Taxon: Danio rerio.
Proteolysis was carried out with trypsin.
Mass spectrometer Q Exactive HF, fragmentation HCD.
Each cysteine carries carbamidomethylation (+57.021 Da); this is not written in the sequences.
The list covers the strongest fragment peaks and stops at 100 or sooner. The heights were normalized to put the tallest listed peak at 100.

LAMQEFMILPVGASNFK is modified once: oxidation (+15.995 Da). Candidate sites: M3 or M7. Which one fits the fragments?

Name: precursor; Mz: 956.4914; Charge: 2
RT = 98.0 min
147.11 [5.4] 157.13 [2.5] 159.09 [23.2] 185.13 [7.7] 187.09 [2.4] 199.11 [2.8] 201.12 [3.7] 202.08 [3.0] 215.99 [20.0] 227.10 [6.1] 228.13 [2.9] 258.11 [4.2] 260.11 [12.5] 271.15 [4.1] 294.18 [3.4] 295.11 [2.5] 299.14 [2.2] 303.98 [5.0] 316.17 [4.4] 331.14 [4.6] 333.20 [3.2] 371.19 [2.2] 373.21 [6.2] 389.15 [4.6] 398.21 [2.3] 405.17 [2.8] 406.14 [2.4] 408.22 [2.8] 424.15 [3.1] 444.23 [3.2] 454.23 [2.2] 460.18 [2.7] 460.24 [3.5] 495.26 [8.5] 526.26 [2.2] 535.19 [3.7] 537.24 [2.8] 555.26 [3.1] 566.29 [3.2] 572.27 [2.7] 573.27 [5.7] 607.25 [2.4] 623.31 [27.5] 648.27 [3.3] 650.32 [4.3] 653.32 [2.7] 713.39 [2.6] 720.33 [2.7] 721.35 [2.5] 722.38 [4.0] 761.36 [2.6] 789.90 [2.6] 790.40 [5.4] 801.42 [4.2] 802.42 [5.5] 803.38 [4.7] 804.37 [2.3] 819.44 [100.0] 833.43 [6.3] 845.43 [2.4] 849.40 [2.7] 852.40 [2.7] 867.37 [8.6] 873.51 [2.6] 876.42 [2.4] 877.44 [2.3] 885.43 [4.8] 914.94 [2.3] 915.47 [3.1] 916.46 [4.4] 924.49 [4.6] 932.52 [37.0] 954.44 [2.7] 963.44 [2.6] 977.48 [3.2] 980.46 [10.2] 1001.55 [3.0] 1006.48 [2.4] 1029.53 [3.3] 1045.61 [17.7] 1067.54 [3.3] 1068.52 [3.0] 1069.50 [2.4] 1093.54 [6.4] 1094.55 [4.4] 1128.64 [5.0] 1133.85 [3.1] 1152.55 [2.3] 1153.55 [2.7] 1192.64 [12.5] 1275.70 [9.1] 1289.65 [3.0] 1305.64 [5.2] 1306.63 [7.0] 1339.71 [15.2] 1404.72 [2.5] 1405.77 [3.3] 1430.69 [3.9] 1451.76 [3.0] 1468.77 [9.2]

It sits on M7: LAMQEFM(ox)ILPVGASNFK. The site that agrees with y11 at 1192.64, y12 at 1339.71 and y13 at 1468.77 is M7 and not M3.

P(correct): 99%
Peak identities: 819.44 -> y8 | 932.52 -> y9 | 623.31 -> y6 | 1045.61 -> y10 | 1339.71 -> y12 | 260.11 -> internal MQ | 1192.64 -> y11 | 980.46 -> b8 | 1468.77 -> y13 | 1275.70 -> y12-64 | 867.37 -> b7 | 495.26 -> y4 | 185.13 -> b2 | 1093.54 -> b9 | 573.27 -> b5 | 790.40 -> y14-17^2 | 147.11 -> y1 | 1128.64 -> y11-64 | 924.49 -> precursor-64^2 | 389.15 -> internal MQE | 331.14 -> internal AMQ | 316.17 -> b3 | 916.46 -> b8-64 | 801.42 -> y8-18 | 258.11 -> internal QE | 722.38 -> y7 | 294.18 -> y2 | 566.29 -> y5 | 444.23 -> b4 | 555.26 -> b5-18 | 424.15 -> internal EFM(ox) | 202.08 -> internal SN | 228.13 -> internal VGA | 537.24 -> internal EFM(ox)I | 408.22 -> y3 | 789.90 -> y14-18^2 | 963.44 -> b8-17 | 295.11 -> internal FM(ox) | 157.13 -> a2